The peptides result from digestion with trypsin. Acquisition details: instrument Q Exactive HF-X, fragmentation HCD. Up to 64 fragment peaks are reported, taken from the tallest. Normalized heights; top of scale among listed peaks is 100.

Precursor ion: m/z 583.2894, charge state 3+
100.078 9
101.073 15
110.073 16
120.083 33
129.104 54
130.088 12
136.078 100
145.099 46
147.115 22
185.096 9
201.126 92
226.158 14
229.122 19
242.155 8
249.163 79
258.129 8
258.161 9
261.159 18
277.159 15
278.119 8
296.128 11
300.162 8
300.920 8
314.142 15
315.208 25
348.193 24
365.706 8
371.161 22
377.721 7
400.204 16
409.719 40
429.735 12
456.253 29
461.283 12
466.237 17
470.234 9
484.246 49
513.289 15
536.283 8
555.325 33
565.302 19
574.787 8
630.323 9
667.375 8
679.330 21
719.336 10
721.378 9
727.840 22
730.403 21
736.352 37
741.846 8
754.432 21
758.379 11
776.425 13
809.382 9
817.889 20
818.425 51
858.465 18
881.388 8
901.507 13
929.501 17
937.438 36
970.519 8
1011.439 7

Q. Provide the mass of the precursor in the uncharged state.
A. Applying (m/z − 1.00728) × 3 yields 1746.846 Da.

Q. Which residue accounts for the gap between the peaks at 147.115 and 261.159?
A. Measured gap 114.044 versus residue mass 114.043: a match to asparagine (N).

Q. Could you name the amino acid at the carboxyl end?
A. Lysine, K.

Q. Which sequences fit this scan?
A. IYNGNDTGHSDILSNK
Match confidence: confident, 99%

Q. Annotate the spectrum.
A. y1 147.115, y2 261.159, y3 348.193, y4 461.283, y7 776.425, y10++ 536.283, y13++ 679.330, y14++ 736.352, y15++ 817.889, b2 277.159, y1-H2O 129.104, y1-NH3 130.088, y14-NH3++ 727.840, a2 249.163, imm. H 110.073, imm. Y 136.078

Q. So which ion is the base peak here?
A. Peak m/z 136.078 -> imm. Y: the immonium ion of tyrosine.

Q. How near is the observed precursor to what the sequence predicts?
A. Calculation gives m/z 583.2797, hence an error of +16.6 ppm.

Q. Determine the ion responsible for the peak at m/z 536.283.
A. The annotation at m/z 536.283 is y10++, which stands for the last 10 residues (TGHSDILSNK), charge 2+.